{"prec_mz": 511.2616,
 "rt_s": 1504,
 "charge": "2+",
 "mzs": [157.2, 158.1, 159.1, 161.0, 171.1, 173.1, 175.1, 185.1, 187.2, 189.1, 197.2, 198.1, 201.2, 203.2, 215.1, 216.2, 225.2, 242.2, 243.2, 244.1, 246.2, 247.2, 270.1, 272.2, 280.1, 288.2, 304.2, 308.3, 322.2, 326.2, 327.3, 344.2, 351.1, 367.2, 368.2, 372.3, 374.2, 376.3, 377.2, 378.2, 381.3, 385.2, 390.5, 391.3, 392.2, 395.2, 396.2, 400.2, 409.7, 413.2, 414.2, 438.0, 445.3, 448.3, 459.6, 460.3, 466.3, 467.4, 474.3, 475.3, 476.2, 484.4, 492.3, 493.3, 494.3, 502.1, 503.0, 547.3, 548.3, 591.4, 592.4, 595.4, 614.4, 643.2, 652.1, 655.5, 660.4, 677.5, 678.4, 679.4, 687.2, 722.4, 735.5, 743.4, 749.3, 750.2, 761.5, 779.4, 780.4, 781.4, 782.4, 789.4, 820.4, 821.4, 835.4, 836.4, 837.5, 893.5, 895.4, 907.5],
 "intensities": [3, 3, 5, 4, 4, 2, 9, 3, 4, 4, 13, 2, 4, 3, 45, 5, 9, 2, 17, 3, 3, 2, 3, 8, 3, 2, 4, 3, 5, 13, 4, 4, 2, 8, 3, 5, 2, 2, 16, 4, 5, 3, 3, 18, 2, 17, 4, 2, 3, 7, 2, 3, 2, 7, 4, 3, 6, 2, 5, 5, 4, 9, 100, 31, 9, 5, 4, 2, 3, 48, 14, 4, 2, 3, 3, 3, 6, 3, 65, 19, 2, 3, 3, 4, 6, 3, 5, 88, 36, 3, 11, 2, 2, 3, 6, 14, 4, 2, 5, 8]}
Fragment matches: y(1) +R (175.1), y(2) +E (304.2), y(3) +S (391.3), y(4) +T (492.3), y(5) +V (591.4), y(6) +S (678.4), y(7) +T (779.4), b(2) +EL (243.2), b(3) +T (344.2), y(1)-H2O (157.2), y(3)-NH3 (374.2), y(4)-H2O (474.3), y(6)-H2O (660.4), y(7)-H2O (761.5), b(2)-H2O (225.2), b(3)-H2O (326.2), b(4)-H2O (413.2), a(2) (215.1), y(3) 13C (392.2), b(4)-H2O 13C (414.2), y(4) 13C (493.3), y(5) 13C (592.4), y(6) 13C (679.4), y(7) 13C (780.4)
Likeliest peptide: ELTSVTSER (prob. 0.99)
PTMs: none
Share of listed intensity explained: 62%
Bonds covered: 7 of 8
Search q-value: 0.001

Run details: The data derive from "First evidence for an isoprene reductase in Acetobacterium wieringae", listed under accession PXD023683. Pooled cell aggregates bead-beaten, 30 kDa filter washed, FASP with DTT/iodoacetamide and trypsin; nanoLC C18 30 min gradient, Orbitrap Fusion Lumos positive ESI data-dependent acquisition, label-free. Sample details: organism: enrichment culture (Acetobacterium wieringae and Comamonas sp.); material: cells; medium: H2/bicarbonate minimal medium; treatment: isoprene; time: 10 days. The protein sample was treated with trypsin for digestion. MS2 spectra: HCD, acquired on Orbitrap Fusion Lumos. Expect fragment mass errors of up to 0.5 m/z.